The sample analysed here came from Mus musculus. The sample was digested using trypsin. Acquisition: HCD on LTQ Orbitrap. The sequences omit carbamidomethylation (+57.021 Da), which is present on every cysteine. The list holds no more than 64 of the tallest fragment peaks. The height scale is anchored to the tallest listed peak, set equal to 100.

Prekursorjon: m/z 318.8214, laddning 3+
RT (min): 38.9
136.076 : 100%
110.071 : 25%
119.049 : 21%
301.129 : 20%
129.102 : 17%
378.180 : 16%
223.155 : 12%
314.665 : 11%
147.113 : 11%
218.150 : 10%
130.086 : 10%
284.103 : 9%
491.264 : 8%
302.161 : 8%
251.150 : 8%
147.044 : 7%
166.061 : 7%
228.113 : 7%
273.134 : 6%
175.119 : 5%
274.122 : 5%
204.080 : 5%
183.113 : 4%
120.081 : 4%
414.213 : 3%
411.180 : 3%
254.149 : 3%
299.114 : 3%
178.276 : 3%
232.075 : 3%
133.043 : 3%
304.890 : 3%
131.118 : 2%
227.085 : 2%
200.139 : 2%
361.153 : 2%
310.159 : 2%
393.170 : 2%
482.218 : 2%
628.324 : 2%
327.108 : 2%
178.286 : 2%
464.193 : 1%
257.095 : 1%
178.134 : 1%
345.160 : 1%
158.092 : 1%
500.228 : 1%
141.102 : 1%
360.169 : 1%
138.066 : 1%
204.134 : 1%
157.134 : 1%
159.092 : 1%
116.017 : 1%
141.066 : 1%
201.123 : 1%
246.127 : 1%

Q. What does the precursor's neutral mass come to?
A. It is 953.442 Da, since (m/z − 1.00728) × 3 gives that value.

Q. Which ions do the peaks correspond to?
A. 147.113 y(1), 218.150 y(2), 378.180 y(3), 491.264 y(4), 628.324 y(5), 314.665 y(5)++, 464.193 b(3), 129.102 y(1)-H2O, 130.086 y(1)-NH3, 200.139 y(2)-H2O, 201.123 y(2)-NH3, 360.169 y(3)-H2O, 361.153 y(3)-NH3, 204.080 int(CA-CO), 223.155 int(HI-CO), 232.075 int(CA), 246.127 int(IC-CO), 251.150 int(HI), 273.134 int(YH-CO), 274.122 int(IC), 301.129 int(YH), 345.160 int(ICA), 411.180 int(HIC), 414.213 int(YHI), 482.218 int(HICA), 110.071 imm. H, 133.043 imm. C(cam), 136.076 imm. Y

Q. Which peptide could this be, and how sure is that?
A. {"YYHICAK": "99%"}

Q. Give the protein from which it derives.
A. DNA methyltransferase 1-associated protein 1 (Dmap1, Q9JI44), residues 195 to 201.